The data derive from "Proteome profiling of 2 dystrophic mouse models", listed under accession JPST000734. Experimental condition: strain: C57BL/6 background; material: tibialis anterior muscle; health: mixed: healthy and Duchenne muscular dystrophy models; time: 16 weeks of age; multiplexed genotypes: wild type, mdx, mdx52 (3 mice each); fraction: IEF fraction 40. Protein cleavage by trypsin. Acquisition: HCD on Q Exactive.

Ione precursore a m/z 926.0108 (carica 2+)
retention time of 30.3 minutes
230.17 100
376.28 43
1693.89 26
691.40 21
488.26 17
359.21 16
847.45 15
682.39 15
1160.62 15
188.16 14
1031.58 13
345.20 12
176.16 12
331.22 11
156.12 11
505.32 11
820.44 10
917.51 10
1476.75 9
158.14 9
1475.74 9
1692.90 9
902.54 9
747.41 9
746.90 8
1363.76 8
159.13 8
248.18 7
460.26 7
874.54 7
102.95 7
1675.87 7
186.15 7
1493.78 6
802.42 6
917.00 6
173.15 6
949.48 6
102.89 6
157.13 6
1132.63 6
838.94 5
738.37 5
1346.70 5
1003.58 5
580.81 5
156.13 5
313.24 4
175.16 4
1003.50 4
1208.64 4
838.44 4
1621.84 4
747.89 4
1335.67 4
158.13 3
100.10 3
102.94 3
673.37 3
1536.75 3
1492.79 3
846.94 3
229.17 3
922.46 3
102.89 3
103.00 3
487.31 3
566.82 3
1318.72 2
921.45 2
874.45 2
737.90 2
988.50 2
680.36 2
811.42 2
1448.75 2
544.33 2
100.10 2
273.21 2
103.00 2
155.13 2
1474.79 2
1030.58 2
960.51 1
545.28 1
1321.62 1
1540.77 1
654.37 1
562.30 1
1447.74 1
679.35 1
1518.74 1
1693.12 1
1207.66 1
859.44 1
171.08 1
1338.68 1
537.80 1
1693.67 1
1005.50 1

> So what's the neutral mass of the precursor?
1850.007 Da, calculated as (m/z − 1.00728) × 2.

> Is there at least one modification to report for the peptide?
Yes, record a TMT 6/10/11-plex tag on the N-terminus, a TMT 6/10/11-plex tag on K4 and a TMT 6/10/11-plex tag on K9.

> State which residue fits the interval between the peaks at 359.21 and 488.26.
It works out to 129.05, which fits glutamate (E) (residue mass 129.04).

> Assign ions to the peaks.
y1 at 376.28, y2 at 505.32, y3 at 691.40, y4 at 820.44, y5 at 949.48, y7 at 1363.76, y7^2 at 682.39, y8^2 at 746.90, b1 at 359.21, b2 at 488.26, b3 at 545.28, b4 at 902.54, b5 at 1031.58, b6 at 1160.62, b6^2 at 580.81, b7 at 1346.70, b8 at 1475.74, b8^2 at 738.37, y2-H2O at 487.31, y4-H2O at 802.42, y8-H2O at 1474.79, y8-H2O^2 at 737.90, a1 at 331.22, a2 at 460.26, a4 at 874.54, a5 at 1003.58, a6 at 1132.63, a8 at 1447.74, precursor-H2O^2 at 917.00, internal-EGK(+229.16) at 544.33, internal-EGK(+229.16)E at 673.37, whole tag at 230.17, y8^2 13C at 747.41, precursor-H2O^2 13C at 917.51, a8 13C at 1448.75, b8 13C at 1476.75

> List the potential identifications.
(+229.16)-EEGK(+229.16)EEWEK(+229.16) (confidence 99%)

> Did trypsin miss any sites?
Yes, 1: after K4.

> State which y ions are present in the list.
y1, y2, y3, y4, y5, y7 and y8.

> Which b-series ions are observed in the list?
b1, b2, b3, b4, b5, b6, b7 and b8.